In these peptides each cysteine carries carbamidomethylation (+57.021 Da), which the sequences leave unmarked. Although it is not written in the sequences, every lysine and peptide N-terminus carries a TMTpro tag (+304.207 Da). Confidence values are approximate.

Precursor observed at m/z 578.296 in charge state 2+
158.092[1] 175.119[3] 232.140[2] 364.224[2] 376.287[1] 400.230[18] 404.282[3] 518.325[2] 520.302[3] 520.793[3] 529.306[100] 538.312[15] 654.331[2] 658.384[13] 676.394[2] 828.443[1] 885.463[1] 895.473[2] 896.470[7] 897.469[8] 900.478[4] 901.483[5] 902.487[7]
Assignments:
175.119  y1
232.140  y2
400.230  y4
404.282  b1
518.325  b2
158.092  y1-NH3
654.331  y7-H3PO4
658.384  b4-H3PO4
376.287  a1
529.306  precursor-H3PO4^2
Match: VNAS(+79.97)PAGR (secure, 99%)
Mods: phosphorylation on S4 | Chemical formula: C39[13C]7H80N13[15N]2O17P | Theoretical neutral mass: 1154.5770 Da | Matched intensity: 70% | Bonds covered: 5 of 7 | Source protein: Zinc finger protein 276 (ZNF276, Q8N554) | Protein positions: 157-164 | Organism: Homo sapiens | Neutral mass: 1154.577 Da

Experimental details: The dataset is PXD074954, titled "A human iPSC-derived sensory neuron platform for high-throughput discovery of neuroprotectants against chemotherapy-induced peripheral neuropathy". The sample is from Homo sapiens. Recorded for this sample: run type: fraction series; extract: Fe-NTA phosphopeptide enrichment; fraction: 23. Protease: trypsin. Precursors were fragmented using HCD; instrument: Orbitrap Ascend.